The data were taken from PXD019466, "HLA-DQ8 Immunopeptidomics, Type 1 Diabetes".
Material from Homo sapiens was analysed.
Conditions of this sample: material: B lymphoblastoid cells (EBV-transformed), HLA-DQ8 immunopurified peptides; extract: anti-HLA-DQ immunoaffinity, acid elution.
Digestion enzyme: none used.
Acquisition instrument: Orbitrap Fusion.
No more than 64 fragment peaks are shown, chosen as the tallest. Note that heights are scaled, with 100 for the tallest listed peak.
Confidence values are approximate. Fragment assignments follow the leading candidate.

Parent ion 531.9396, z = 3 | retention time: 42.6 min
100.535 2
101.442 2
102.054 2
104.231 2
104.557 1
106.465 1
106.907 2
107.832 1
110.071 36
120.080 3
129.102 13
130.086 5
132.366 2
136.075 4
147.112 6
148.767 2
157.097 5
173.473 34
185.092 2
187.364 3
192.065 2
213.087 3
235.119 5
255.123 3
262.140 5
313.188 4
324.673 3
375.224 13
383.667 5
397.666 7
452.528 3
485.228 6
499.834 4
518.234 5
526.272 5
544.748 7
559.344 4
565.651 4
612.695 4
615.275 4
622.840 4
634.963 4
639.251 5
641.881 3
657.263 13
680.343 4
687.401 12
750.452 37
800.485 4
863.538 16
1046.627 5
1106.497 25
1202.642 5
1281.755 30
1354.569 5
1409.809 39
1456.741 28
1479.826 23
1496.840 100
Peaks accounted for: immonium H at 110.071, y1-H2O at 129.102, y1-NH3 at 130.086, immonium Y at 136.075, y1 at 147.112, b2 at 235.119, y2 at 262.140, IQA internal at 313.188, y3 at 375.224, b7^2+ at 397.666, b9^2+ at 518.234, b10-H2O^2+ at 544.748, y5 at 559.344, y11^2+ at 622.840, b6-H2O at 639.251, b6 at 657.263, y12^2+ at 680.343, y6 at 687.401, y7 at 800.485, b10 at 1106.497, y13 at 1456.741
Suggested sequence: HPDYGSHIQALLDK - 0.99
Modifications: none; Theoretical neutral mass: 1592.7947 Da; Error: +1.4 ppm; Explained intensity: 36%; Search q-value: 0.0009; Precursor neutral mass: 1592.797 Da; Stretches of unproven order: Y4-S6